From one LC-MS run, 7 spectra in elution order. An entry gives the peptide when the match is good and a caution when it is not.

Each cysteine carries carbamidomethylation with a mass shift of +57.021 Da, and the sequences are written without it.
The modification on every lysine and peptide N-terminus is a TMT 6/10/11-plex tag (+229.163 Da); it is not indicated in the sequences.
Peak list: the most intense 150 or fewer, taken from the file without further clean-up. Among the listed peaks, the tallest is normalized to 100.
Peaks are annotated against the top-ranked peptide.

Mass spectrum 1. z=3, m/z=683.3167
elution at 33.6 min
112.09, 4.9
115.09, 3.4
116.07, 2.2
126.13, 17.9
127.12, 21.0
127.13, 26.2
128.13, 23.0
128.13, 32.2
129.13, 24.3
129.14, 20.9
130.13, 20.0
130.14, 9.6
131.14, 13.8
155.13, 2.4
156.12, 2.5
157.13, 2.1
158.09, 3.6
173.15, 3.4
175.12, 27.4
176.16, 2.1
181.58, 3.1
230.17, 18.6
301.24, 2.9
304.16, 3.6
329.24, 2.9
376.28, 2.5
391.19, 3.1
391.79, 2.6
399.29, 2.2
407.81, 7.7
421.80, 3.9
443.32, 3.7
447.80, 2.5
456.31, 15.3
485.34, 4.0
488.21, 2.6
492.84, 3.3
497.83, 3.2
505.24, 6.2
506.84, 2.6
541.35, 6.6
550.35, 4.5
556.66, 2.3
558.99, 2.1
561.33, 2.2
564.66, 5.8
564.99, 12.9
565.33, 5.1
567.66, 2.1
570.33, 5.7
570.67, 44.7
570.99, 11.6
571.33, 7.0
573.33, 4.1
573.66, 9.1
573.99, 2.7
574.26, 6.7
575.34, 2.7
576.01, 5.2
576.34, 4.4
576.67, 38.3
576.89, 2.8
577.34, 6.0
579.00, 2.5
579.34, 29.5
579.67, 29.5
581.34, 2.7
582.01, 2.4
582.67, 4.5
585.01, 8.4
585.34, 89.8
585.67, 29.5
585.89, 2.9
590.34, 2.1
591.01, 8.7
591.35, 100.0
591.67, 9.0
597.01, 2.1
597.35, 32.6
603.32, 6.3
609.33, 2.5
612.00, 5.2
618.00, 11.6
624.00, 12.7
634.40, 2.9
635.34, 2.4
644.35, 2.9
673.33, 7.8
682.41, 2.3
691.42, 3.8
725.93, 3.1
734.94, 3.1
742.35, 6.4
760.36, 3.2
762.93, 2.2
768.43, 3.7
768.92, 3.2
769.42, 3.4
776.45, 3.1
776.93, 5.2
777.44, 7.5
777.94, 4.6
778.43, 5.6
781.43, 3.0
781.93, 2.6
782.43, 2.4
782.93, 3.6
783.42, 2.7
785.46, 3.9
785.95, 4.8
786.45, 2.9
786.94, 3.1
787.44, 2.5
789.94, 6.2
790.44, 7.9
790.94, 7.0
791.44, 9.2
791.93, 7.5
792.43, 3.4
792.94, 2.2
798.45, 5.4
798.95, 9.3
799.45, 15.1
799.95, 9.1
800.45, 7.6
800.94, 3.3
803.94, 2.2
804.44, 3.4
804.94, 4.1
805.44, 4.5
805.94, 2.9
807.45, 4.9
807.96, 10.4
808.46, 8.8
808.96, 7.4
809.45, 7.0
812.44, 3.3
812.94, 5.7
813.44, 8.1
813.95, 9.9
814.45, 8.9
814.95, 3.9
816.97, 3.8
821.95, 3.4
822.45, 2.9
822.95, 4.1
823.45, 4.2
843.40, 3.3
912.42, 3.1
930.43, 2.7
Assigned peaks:
175.12,y1 +R
304.16,y2 +E
391.19,y3 +S
505.24,y4 +N
329.24,b1 +V
485.34,b2 +R
421.80,b3(2+) +K
158.09,y1-NH3
488.21,y4-NH3
574.26,y5-H3PO4
673.33,y6-H3PO4
456.31,b4-H3PO4(2+)
506.84,b5-H3PO4(2+)
590.34,b6-H3PO4(2+)
301.24,a1
112.09,imm R-NH3
230.17,cleaved tag
126.13,reporter ion
127.12,reporter ion
127.13,reporter ion
128.13,reporter ion
128.13,reporter ion
129.13,reporter ion
129.14,reporter ion
130.13,reporter ion
130.14,reporter ion
131.14,reporter ion
Rank 1: VRKS[Phospho]TS[Phospho]VS[Phospho]NSER
Probability: 0.50
Not ruled out: VRKS[Phospho]T[Phospho]SVS[Phospho]NSER, probability 0.35
The site of the modification is ambiguous.
Neutral mass: 2046.928 Da

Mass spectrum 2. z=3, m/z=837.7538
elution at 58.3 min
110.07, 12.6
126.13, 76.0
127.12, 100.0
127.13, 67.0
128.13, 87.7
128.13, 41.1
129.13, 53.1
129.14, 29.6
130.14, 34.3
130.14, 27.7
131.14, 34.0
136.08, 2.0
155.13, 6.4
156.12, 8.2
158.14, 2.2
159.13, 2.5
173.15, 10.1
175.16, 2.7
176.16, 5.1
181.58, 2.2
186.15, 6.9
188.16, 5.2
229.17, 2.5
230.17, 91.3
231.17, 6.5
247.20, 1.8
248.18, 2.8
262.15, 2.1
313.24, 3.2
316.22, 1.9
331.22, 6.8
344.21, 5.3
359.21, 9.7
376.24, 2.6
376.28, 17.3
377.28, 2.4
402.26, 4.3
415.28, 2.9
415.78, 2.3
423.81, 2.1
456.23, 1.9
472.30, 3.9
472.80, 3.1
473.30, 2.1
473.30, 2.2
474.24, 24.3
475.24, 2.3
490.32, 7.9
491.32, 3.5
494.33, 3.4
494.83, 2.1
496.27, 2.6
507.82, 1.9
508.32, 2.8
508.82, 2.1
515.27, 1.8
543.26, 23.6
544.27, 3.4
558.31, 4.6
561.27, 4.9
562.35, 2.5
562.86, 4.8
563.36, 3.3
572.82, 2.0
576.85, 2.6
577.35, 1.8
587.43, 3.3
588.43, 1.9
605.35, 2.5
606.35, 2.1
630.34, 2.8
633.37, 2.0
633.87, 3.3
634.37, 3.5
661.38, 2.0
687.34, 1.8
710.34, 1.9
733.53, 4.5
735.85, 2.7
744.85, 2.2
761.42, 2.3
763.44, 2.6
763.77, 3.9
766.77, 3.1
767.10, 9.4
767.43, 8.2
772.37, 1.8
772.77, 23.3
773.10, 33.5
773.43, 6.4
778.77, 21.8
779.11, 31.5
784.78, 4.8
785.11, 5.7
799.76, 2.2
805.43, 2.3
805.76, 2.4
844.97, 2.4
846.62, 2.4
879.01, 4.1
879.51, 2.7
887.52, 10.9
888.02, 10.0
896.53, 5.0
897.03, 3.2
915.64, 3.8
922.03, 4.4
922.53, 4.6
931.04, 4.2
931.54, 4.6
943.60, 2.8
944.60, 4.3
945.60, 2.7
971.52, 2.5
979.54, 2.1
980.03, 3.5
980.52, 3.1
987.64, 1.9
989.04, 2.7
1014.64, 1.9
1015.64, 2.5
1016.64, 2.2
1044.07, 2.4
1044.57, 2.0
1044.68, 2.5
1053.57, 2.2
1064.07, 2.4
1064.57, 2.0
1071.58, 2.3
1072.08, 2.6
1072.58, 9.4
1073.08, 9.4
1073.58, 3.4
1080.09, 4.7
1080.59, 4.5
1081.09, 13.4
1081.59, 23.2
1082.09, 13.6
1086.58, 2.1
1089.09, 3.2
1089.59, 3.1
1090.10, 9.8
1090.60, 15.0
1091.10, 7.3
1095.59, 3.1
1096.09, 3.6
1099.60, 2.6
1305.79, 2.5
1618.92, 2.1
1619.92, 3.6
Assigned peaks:
376.28,y1 +K
490.32,y2 +N
605.35,y3 +D
587.43,b1 +K
415.28,b3(2+) +IE
943.60,b4 +N
472.30,b4(2+)
1014.64,b5 +A
507.82,b5(2+)
633.37,b7(2+) +HN
110.07,imm H
230.17,cleaved tag
126.13,reporter ion
127.12,reporter ion
127.13,reporter ion
128.13,reporter ion
128.13,reporter ion
129.13,reporter ion
129.14,reporter ion
130.14,reporter ion
130.14,reporter ion
131.14,reporter ion
231.17,cleaved tag iso1
377.28,y1 iso1
415.78,b3(2+) iso1
472.80,b4(2+) iso1
473.30,b4(2+) iso2
491.32,y2 iso1
508.32,b5(2+) iso1
508.82,b5(2+) iso2
588.43,b1 iso1
606.35,y3 iso1
633.87,b7(2+) iso1
634.37,b7(2+) iso2
944.60,b4 iso1
945.60,b4 iso2
1015.64,b5 iso1
1016.64,b5 iso2
Rank 1: KIENAHNLS[Phospho]DEDDNK at M+2
Probability: 0.50
Not ruled out: KIENAHN[Deamidated]LS[Phospho]DEDDNK at M+1, probability 0.15
Either deamidation, or the instrument picked a heavier isotope.
Neutral mass: 2510.240 Da (M+2 peak)

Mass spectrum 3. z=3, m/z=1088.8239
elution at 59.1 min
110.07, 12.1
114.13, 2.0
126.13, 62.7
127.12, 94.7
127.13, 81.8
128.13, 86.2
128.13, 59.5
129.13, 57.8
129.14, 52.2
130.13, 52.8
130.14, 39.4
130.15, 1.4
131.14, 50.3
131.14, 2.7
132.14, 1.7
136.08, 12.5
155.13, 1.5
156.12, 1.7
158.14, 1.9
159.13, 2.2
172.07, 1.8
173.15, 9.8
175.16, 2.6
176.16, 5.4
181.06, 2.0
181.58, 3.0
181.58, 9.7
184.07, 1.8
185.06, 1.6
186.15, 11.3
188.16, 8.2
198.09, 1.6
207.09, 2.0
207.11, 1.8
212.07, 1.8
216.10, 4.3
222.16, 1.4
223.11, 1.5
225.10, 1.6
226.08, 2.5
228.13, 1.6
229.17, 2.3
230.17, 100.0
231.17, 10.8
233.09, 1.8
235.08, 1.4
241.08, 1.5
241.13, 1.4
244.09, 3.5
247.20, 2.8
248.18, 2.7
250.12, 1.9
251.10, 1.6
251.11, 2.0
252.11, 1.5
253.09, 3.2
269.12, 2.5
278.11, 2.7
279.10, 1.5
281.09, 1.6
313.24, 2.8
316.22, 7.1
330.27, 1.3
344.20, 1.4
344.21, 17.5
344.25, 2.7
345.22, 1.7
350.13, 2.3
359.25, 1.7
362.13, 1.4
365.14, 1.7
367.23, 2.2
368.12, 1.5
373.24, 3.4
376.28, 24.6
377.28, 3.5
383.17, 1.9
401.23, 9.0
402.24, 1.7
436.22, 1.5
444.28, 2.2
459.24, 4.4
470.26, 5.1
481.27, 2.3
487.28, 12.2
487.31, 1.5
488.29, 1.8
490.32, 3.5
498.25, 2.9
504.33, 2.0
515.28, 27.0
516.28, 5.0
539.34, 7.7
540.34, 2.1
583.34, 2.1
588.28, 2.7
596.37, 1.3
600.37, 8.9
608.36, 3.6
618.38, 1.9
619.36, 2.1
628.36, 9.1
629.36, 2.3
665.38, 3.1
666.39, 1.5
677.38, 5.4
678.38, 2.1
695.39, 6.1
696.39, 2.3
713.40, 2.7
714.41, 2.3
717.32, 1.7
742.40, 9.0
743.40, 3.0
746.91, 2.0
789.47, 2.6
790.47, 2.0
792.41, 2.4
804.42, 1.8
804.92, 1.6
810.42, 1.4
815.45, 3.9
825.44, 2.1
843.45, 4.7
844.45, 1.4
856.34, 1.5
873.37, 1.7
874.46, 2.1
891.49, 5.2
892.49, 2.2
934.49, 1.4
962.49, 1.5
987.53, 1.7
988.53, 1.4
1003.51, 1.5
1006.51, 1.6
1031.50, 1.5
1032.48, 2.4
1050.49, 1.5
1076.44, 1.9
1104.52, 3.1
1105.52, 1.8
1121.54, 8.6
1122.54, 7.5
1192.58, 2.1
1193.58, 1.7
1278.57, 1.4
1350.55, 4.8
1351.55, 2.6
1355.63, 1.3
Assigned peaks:
376.28,y1 +K
539.34,y2 +Y
713.40,y4 +SS
344.21,b1 +N
401.23,b2 +G
515.28,b3 +N
628.36,b4 +I
742.40,b5 +N
843.45,b6 +T
1006.51,b7 +Y
1121.54,b8 +D
1192.58,b9 +A
1355.63,b10 +Y
359.25,y1-NH3
608.36,y3-H2O
695.39,y4-H2O
810.42,y5-H2O
498.25,b3-NH3
825.44,b6-H2O
1104.52,b8-NH3
316.22,a1
373.24,a2
487.28,a3
600.37,a4
714.41,a5
815.45,a6
350.13,internal YDA
136.08,imm Y
230.17,cleaved tag
126.13,reporter ion
127.12,reporter ion
127.13,reporter ion
128.13,reporter ion
128.13,reporter ion
129.13,reporter ion
129.14,reporter ion
130.13,reporter ion
130.14,reporter ion
130.15,reporter ion
131.14,reporter ion
131.14,reporter ion
132.14,reporter ion iso1
231.17,cleaved tag iso1
345.22,b1 iso1
377.28,y1 iso1
402.24,b2 iso1
488.29,a3 iso1
516.28,b3 iso1
540.34,y2 iso1
629.36,b4 iso1
696.39,y4-H2O iso1
743.40,b5 iso1
844.45,b6 iso1
1105.52,b8-NH3 iso1
1122.54,b8 iso1
1193.58,b9 iso1
Rank 1: NGNINTYDAYNERENT[Phospho]QEDSSYK at M+1
Probability: 0.30
Not ruled out: NGNINTYDAY[Phospho]NERENTQEDSSYK at M+1, probability 0.25; NGNINTYDAYNERENTQEDSS[Phospho]YK at M+1, probability 0.25; NGNINTYDAYNERENTQEDS[Phospho]SYK at M+1, probability 0.15
The site of the modification is ambiguous.
Neutral mass: 3263.450 Da (M+1 peak)

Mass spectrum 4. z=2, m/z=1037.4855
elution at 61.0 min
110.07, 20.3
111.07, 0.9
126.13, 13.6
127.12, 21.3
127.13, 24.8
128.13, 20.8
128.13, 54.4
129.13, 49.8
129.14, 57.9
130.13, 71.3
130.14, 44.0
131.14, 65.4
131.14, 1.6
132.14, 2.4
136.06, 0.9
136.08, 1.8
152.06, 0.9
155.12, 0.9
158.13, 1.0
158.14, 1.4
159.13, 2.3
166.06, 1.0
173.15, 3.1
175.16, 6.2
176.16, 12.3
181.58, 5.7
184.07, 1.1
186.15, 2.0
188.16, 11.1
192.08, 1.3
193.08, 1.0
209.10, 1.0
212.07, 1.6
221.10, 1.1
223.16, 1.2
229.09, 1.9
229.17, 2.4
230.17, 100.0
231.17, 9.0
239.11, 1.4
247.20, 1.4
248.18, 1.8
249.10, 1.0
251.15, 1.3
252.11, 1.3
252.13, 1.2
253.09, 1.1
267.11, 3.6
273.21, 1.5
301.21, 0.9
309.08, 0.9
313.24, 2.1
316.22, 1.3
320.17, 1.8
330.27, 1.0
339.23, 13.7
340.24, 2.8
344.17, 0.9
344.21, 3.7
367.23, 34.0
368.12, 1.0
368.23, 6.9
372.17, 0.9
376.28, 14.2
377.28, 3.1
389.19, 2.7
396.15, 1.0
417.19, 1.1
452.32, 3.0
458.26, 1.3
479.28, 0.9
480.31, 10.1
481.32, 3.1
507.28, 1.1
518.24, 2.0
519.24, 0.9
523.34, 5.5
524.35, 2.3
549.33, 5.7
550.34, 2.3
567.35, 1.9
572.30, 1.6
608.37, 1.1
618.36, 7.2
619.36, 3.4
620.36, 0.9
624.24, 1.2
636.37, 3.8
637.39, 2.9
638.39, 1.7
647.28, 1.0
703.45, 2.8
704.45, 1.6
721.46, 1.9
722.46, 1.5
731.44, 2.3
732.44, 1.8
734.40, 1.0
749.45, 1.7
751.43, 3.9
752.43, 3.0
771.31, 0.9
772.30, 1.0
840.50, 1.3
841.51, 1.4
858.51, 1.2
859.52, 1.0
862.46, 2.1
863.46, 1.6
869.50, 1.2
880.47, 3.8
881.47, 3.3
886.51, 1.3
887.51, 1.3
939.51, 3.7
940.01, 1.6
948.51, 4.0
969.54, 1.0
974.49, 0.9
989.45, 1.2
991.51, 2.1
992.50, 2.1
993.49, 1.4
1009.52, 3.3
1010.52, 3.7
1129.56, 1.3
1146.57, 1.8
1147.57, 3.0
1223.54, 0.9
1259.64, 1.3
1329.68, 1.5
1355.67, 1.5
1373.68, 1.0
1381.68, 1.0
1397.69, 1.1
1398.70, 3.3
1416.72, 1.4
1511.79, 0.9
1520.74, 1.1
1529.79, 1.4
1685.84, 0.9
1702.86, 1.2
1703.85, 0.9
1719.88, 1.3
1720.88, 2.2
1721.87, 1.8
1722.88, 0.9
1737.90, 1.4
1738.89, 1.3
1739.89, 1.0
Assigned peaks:
376.28,y1 +K
523.34,y2 +F
637.39,y3 +N
751.43,y4 +N
880.47,y5 +E
1009.52,y6 +E
1146.57,y7 +H
367.23,b1 +H
480.31,b2 +I
734.40,y4-NH3
862.46,y5-H2O
991.51,y6-H2O
1129.56,y7-NH3
549.33,b3-H3PO4
339.23,a1
452.32,a2
396.15,internal HEE
110.07,imm H
230.17,cleaved tag
126.13,reporter ion
127.12,reporter ion
127.13,reporter ion
128.13,reporter ion
128.13,reporter ion
129.13,reporter ion
129.14,reporter ion
130.13,reporter ion
130.14,reporter ion
131.14,reporter ion
131.14,reporter ion
111.07,imm H iso1
132.14,reporter ion iso1
231.17,cleaved tag iso1
340.24,a1 iso1
368.23,b1 iso1
377.28,y1 iso1
481.32,b2 iso1
524.35,y2 iso1
550.34,b3-H3PO4 iso1
638.39,y3 iso1
752.43,y4 iso1
881.47,y5 iso1
992.50,y6-H2O iso1
1010.52,y6 iso1
1147.57,y7 iso1
Rank 1: HIS[Phospho]S[Phospho]IHEENNFK at M+1
Probability: 0.99
Not ruled out: nothing close
Bonds covered: 9 of 11; Neutral mass: 2072.956 Da (M+1 peak); Order not fixed by the main ion series: S3-I5

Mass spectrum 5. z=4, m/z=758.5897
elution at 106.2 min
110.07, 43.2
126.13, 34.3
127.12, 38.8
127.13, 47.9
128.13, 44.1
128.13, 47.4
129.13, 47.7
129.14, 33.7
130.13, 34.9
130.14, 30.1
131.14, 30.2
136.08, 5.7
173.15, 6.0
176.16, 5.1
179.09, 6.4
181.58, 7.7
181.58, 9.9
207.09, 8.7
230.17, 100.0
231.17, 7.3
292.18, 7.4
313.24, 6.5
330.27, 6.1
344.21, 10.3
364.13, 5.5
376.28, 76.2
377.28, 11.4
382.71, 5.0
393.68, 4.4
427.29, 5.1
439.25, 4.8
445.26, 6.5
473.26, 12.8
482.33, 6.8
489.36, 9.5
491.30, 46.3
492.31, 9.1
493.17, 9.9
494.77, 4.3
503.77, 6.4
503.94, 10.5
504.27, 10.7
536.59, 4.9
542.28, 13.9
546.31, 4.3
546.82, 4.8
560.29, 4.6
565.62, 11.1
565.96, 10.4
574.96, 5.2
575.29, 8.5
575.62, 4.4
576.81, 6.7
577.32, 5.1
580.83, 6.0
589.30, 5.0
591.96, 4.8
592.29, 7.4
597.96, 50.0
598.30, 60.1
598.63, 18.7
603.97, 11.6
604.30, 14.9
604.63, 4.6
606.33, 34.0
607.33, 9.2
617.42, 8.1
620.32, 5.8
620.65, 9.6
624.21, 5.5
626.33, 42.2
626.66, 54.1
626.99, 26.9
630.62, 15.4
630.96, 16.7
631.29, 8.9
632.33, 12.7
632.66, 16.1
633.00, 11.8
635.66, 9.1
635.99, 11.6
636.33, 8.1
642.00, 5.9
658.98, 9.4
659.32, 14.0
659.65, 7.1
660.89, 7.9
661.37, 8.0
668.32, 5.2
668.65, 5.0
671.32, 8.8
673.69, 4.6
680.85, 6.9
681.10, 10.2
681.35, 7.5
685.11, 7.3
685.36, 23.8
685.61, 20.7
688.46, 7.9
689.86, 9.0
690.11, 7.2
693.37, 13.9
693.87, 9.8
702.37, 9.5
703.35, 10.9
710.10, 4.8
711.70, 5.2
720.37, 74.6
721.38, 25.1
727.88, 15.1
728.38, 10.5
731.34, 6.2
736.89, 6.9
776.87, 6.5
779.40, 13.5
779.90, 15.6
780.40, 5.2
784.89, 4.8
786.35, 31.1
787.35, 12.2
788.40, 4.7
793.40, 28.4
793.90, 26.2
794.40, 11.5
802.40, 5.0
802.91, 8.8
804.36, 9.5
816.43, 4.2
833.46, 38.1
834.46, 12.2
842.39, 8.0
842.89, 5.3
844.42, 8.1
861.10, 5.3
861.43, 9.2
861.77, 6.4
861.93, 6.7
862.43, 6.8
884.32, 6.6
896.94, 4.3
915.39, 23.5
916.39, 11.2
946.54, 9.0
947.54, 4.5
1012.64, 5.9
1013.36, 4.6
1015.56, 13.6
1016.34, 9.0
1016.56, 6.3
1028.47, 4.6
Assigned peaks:
376.28,y1 +K
491.30,y2 +D
606.33,y3 +D
720.37,y4 +N
833.46,y5 +L
946.54,y6 +L
344.21,b1 +N
473.26,b2 +E
884.32,b5 +S[Phospho]ED
1013.36,b6 +E
589.30,y3-NH3
703.35,y4-NH3
816.43,y5-NH3
1015.56,y7-H3PO4
576.81,y8-H3PO4(2+)
542.28,b3-H3PO4
671.32,b4-H3PO4
786.35,b5-H3PO4
915.39,b6-H3PO4
1028.47,b7-H3PO4
693.37,b8-H3PO4(2+)
776.87,b9-H3PO4(2+)
842.39,b10-H3PO4(2+)
445.26,a2
110.07,imm H
230.17,cleaved tag
126.13,reporter ion
127.12,reporter ion
127.13,reporter ion
128.13,reporter ion
128.13,reporter ion
129.13,reporter ion
129.14,reporter ion
130.13,reporter ion
130.14,reporter ion
131.14,reporter ion
231.17,cleaved tag iso1
377.28,y1 iso1
492.31,y2 iso1
577.32,y8-H3PO4(2+) iso1
607.33,y3 iso1
693.87,b8-H3PO4(2+) iso1
721.38,y4 iso1
787.35,b5-H3PO4 iso1
834.46,y5 iso1
842.89,b10-H3PO4(2+) iso1
916.39,b6-H3PO4 iso1
947.54,y6 iso1
1016.56,y7-H3PO4 iso1
Rank 1: NES[Phospho]EDEIKS[Phospho]MHS[Phospho]LLNDDK
Probability: 0.98
Not ruled out: nothing close
Mass error: -0.2 ppm; Bonds covered: 10 of 17; Neutral mass: 3030.330 Da; Order not fixed by the main ion series: S3-D5, I7-S12

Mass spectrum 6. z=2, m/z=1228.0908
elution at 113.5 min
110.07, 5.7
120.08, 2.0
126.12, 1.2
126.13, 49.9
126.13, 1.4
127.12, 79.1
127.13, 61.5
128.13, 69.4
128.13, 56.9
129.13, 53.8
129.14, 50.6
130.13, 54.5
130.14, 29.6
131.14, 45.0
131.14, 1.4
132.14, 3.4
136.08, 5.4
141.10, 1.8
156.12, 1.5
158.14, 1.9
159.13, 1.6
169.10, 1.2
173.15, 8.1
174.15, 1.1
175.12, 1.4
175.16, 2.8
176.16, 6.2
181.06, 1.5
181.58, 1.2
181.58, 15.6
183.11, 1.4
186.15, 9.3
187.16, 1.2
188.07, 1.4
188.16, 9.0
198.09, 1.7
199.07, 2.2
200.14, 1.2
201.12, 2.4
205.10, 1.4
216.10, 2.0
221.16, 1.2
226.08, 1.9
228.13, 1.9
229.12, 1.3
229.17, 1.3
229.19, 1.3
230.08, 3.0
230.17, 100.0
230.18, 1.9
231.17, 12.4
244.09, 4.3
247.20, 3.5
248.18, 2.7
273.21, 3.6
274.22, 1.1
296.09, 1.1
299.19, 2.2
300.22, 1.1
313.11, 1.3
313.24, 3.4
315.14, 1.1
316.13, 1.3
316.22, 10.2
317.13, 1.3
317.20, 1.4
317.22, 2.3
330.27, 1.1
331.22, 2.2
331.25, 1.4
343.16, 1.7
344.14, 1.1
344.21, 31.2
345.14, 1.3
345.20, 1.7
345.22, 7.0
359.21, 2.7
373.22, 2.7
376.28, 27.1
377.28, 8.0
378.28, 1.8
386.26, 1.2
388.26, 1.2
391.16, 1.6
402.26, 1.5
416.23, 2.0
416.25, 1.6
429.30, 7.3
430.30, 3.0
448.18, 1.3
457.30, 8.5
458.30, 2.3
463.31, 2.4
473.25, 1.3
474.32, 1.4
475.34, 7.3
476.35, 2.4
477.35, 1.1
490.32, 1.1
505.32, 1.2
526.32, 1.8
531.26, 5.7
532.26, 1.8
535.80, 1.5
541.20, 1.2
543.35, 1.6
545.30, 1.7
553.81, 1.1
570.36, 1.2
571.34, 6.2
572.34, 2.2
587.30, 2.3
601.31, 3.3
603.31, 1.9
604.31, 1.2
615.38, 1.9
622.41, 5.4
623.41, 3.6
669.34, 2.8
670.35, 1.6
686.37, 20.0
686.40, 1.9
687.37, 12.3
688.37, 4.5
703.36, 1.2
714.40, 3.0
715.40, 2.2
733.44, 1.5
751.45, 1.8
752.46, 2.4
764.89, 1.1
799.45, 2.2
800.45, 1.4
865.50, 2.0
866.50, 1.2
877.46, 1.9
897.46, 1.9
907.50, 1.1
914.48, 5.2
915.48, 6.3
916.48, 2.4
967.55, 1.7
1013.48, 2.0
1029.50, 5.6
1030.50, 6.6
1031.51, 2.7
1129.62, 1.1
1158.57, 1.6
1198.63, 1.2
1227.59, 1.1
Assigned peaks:
376.28,y1 +K
475.34,y2 +V
622.41,y3 +F
751.45,y4 +E
865.50,y5 +N
1129.62,y7 +YT
344.21,b1 +N
457.30,b2 +L
571.34,b3 +N
686.37,b4 +D
799.45,b5 +L
914.48,b6 +D
1029.50,b7 +D
733.44,y4-H2O
1198.63,y8-H3PO4
669.34,b4-NH3
316.22,a1
429.30,a2
543.35,a3
343.16,internal LND
344.14,internal DLD
345.14,internal TNE
391.16,internal NEF
120.08,imm F
136.08,imm Y
230.17,cleaved tag
126.12,reporter ion
126.13,reporter ion
126.13,reporter ion
127.12,reporter ion
127.13,reporter ion
128.13,reporter ion
128.13,reporter ion
129.13,reporter ion
129.14,reporter ion
130.13,reporter ion
130.14,reporter ion
131.14,reporter ion
131.14,reporter ion
132.14,reporter ion iso1
231.17,cleaved tag iso1
317.22,a1 iso1
345.22,b1 iso1
377.28,y1 iso1
378.28,y1 iso2
430.30,a2 iso1
458.30,b2 iso1
476.35,y2 iso1
477.35,y2 iso2
572.34,b3 iso1
623.41,y3 iso1
670.35,b4-NH3 iso1
687.37,b4 iso1
688.37,b4 iso2
752.46,y4 iso1
800.45,b5 iso1
866.50,y5 iso1
915.48,b6 iso1
916.48,b6 iso2
1030.50,b7 iso1
1031.51,b7 iso2
Rank 1: NLNDLDDQS[Phospho]YTNEFVK at M+2
Probability: 0.60
Not ruled out: NLNDLDDQSYT[Phospho]NEFVK at M+2, probability 0.35
The site of the modification is ambiguous.
Neutral mass: 2454.167 Da (M+2 peak)

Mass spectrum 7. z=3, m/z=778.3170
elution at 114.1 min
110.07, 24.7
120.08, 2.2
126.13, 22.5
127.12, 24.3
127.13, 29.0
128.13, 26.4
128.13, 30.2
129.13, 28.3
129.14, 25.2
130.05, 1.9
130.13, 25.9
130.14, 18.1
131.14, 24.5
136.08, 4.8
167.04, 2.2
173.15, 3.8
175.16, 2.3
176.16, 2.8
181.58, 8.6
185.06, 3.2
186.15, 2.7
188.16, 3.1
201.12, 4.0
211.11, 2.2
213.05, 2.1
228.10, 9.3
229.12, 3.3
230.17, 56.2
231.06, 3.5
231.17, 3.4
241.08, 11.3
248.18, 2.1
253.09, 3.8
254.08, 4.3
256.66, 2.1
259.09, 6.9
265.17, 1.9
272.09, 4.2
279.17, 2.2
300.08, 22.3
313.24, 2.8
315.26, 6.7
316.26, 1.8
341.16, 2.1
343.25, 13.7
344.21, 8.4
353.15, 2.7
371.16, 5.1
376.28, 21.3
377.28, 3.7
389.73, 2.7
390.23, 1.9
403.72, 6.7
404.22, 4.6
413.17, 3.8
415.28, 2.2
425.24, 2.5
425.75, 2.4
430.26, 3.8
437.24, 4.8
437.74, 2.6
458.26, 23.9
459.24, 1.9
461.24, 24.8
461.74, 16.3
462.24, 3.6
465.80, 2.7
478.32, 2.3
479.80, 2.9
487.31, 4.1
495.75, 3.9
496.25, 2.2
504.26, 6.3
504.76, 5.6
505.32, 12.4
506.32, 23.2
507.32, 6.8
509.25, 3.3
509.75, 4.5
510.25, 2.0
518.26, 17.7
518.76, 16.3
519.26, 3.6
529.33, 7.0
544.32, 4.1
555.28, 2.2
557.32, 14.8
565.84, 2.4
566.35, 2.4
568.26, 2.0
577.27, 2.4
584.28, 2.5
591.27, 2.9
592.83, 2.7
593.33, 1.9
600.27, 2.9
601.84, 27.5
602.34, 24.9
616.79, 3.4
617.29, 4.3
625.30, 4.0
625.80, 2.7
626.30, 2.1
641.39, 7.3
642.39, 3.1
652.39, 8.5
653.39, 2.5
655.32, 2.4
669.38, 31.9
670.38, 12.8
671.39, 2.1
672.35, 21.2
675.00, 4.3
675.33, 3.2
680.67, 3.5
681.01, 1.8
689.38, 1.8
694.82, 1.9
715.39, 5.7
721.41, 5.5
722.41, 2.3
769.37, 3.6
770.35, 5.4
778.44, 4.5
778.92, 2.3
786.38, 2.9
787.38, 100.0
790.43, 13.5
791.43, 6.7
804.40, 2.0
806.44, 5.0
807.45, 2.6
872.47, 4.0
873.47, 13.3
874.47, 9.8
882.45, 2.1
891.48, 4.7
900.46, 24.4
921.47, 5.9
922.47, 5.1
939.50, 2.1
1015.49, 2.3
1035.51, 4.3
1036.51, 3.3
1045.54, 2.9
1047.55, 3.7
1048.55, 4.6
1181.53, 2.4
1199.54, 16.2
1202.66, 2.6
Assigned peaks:
376.28,y1 +K
505.32,y2 +E
652.39,y3 +F
343.25,b1 +L
506.32,b2 +Y
669.38,b3 +Y
806.44,b4 +H
403.72,b4(2+)
921.47,b5 +D
461.24,b5(2+)
1035.51,b6 +N
518.26,b6(2+)
487.31,y2-H2O
721.41,y4-H3PO4
509.25,b6-H2O(2+)
509.75,b6-NH3(2+)
625.30,b8-H3PO4(2+)
315.26,a1
478.32,a2
641.39,a3
778.44,a4
110.07,imm H
120.08,imm F
136.08,imm Y
230.17,cleaved tag
126.13,reporter ion
127.12,reporter ion
127.13,reporter ion
128.13,reporter ion
128.13,reporter ion
129.13,reporter ion
129.14,reporter ion
130.13,reporter ion
130.14,reporter ion
131.14,reporter ion
231.17,cleaved tag iso1
316.26,a1 iso1
377.28,y1 iso1
404.22,b4(2+) iso1
461.74,b5(2+) iso1
462.24,b5(2+) iso2
507.32,b2 iso1
510.25,b6-NH3(2+) iso1
518.76,b6(2+) iso1
519.26,b6(2+) iso2
625.80,b8-H3PO4(2+) iso1
626.30,b8-H3PO4(2+) iso2
642.39,a3 iso1
653.39,y3 iso1
670.38,b3 iso1
671.39,b3 iso2
722.41,y4-H3PO4 iso1
807.45,b4 iso1
922.47,b5 iso1
1036.51,b6 iso1
Rank 1: LYYHDNMT[Phospho]S[Phospho]S[Phospho]FEK
Probability: 0.98
Not ruled out: nothing close
Mass error: -1.7 ppm; Bonds covered: 9 of 12; Neutral mass: 2331.929 Da; Order not fixed by the main ion series: M7-S10

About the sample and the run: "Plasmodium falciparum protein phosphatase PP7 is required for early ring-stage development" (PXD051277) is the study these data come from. Organism(s): Plasmodium falciparum 3D7. Digestion protease: trypsin. Instrument used: Orbitrap Eclipse. Fragmentation used: HCD.